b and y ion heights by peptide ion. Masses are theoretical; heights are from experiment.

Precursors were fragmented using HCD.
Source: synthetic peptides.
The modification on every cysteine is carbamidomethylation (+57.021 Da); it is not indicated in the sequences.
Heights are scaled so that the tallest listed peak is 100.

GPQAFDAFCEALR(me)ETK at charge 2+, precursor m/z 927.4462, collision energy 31
mz 1353.647 intensity 100 y(11) | mz 1238.620 intensity 81 y(10) | mz 1500.715 intensity 72 y(12) | mz 1167.583 intensity 60 y(9) | mz 354.177 intensity 57 b(4) | mz 1020.514 intensity 45 y(8) | mz 1571.752 intensity 45 y(13) | mz 283.140 intensity 36 b(3) | mz 501.246 intensity 24 b(5) | mz 786.380 intensity 22 y(13)(2+)
mz 898.935 intensity 22 y(15)(2+) | mz 860.484 intensity 21 y(7) | mz 547.320 intensity 19 y(4) | mz 731.441 intensity 19 y(6) | mz 616.273 intensity 17 b(6) | mz 750.861 intensity 11 y(12)(2+) | mz 155.081 intensity 9 b(2) | mz 660.404 intensity 9 y(5) | mz 1699.811 intensity 9 y(14) | mz 677.327 intensity 6 y(11)(2+)
mz 687.310 intensity 6 b(7)

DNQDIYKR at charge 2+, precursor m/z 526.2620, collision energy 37
mz 694.388 intensity 100 y(5) | mz 175.119 intensity 94 y(1) | mz 579.361 intensity 72 y(4) | mz 466.277 intensity 69 y(3) | mz 822.447 intensity 42 y(6) | mz 230.077 intensity 33 b(2) | mz 303.214 intensity 19 y(2) | mz 468.749 intensity 19 y(7)(2+) | mz 358.136 intensity 13 b(3) | mz 473.163 intensity 8 b(4)
mz 290.184 intensity 7 y(4)(2+)

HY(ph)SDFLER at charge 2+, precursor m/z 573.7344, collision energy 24
mz 1009.403 intensity 100 y(7) | mz 766.373 intensity 58 y(6) | mz 564.314 intensity 47 y(4) | mz 381.096 intensity 46 b(2) | mz 583.155 intensity 44 b(4) | mz 175.119 intensity 32 y(1) | mz 972.350 intensity 26 b(7) | mz 843.307 intensity 16 b(6) | mz 730.223 intensity 11 b(5) | mz 304.162 intensity 7 y(2)
mz 417.246 intensity 6 y(3) | mz 679.341 intensity 5 y(5) | mz 468.128 intensity 3 b(3)